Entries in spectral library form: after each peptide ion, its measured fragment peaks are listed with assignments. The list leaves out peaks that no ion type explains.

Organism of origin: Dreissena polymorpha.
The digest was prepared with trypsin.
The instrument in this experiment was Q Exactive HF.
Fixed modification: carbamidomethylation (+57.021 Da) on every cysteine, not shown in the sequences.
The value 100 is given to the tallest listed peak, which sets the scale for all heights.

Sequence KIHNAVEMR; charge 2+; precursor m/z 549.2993
> 84.081  100 "imm(K-17)"
> 86.097  9 "imm(L/I)"
> 110.072  77 "imm(H)"
> 175.119  34 "y1"
> 252.110  14 "int HN"
> 306.160  44 "y2"
> 428.710  52 "y7^2"
> 605.309  13 "y5"
> 719.349  54 "y6"
> 856.407  38 "y7"
Estimated confidence: almost certain, 99%

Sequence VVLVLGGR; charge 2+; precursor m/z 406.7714
> 72.081  100 "imm(V)"
> 86.097  85 "imm(L/I)"
> 112.087  8 "imm(R-17)"
> 157.109  2 "y1-18"
> 158.092  12 "y1-17"
> 171.149  92 "a2"
> 175.119  23 "y1"
> 185.165  27 "int VL-28"
> 199.144  49 "b2"
> 213.160  21 "int VL"
> 215.114  5 "y2-17"
> 232.141  2 "y2"
> 272.135  10 "y3-17"
> 289.162  16 "y3"
> 312.228  14 "b3"
> 385.219  8 "y4-17"
> 402.246  44 "y4"
> 501.313  35 "y5"
> 597.370  2 "y6-17"
> 614.399  51 "y6"
> 713.460  2 "y7"
Estimated confidence: almost certain, 99%